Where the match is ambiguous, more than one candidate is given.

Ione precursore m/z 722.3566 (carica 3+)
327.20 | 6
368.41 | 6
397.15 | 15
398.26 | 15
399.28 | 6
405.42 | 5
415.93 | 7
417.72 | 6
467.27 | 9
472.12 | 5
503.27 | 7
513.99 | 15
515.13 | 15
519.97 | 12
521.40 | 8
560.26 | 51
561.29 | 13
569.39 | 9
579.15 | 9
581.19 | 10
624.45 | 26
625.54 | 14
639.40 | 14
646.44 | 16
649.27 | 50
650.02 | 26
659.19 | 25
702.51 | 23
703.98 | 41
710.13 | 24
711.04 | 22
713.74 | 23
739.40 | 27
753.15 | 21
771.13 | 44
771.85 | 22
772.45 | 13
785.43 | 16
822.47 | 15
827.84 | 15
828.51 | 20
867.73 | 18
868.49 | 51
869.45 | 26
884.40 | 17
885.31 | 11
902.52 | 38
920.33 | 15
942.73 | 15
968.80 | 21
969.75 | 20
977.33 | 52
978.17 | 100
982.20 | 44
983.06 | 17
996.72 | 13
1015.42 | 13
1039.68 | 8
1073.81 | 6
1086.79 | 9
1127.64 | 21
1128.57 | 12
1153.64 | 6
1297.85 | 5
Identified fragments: 327.20 -> y3, 398.26 -> y4, 624.45 -> y6, 902.52 -> y8, 519.97 -> y9++, 1153.64 -> y10, 1297.85 -> y12, 649.27 -> y12++, 942.73 -> y17++, 397.15 -> b3, 868.49 -> b7, 1127.64 -> b10, 827.84 -> b14++, 920.33 -> b16++, 977.33 -> b17++, 713.74 -> b12++ or y13++, 739.40 -> b6 or y7, 625.54 -> y6 13C, 869.45 -> b7 13C, 1128.57 -> b10 13C
What it could be: {"R(+10.01)DDQTLESGDK(+8.01)YDIIADGK(+8.01)": 0.99}
Modified residues: a heavy SILAC label on R1, a heavy SILAC label on K11 and a heavy SILAC label on K19
Molecular formula: C71[13C]18H143N17[15N]8O36
Precursor error: -0.7 ppm
Bonds covered: 11 of 18
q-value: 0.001
Organism: Mus musculus
Precursor neutral mass: 2164.048 Da

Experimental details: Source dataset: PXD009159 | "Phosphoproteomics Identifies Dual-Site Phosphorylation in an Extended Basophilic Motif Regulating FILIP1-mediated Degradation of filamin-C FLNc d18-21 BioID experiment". The sample derives from Mus musculus. Experimental condition: strain: C2; material: myotubes; treatment: electrical pulse stimulation 4 h; time: differentiation day 4; extract: streptavidin pull-down of biotinylated proteins; mixed conditions: BirA* control, BirA*-FLNc d18-21 with biotin, BirA*-FLNc d18-21 without biotin. Digestion: trypsin. Instrument used: LTQ Orbitrap Elite. Fragment m/z values are accurate only to about 0.5.